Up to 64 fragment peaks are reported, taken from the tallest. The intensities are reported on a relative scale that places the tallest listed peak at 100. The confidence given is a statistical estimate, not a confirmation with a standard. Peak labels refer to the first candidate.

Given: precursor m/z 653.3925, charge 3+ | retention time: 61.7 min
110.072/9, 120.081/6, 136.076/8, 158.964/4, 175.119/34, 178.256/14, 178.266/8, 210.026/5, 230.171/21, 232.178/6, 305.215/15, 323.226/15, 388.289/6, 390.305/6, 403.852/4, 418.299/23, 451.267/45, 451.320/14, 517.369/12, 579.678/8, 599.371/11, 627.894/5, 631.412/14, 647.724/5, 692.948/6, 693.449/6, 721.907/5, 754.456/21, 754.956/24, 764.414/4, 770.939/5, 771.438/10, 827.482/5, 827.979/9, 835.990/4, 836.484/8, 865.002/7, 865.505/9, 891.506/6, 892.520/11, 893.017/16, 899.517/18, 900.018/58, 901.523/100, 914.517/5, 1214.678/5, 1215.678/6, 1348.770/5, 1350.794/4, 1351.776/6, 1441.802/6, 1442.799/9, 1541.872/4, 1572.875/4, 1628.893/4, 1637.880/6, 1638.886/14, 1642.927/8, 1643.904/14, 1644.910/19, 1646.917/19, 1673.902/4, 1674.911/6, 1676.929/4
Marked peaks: {"175.119": "y1", "451.267": "y3", "1214.678": "y7", "1441.802": "y9", "770.939": "y10^2+", "418.299": "b1", "517.369": "b2", "631.412": "b3", "754.456": "b8^2+", "835.990": "b9^2+", "390.305": "a1", "764.414": "SEK(tmtpro)D internal", "136.076": "imm. Y", "305.215": "tag ion", "754.956": "b8^2+ isotope", "771.438": "y10^2+ isotope", "1215.678": "y7 isotope", "1442.799": "y9 isotope"}
Top candidate: (tmtpro)-LVNLSEK(tmtpro)DYIR (confident, 99%)
Explained intensity: 32% | Bond coverage: 7 of 10 | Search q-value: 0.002 | Organism: Mus musculus | Order taken from the database: S5-D8

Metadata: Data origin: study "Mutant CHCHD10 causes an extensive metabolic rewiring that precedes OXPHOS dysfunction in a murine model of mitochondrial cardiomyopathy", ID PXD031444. The sample analysed here came from Mus musculus. Sample details: material: heart. Cleavage enzyme: trypsin. Spectra from Orbitrap Fusion Lumos, fragmentation method HCD.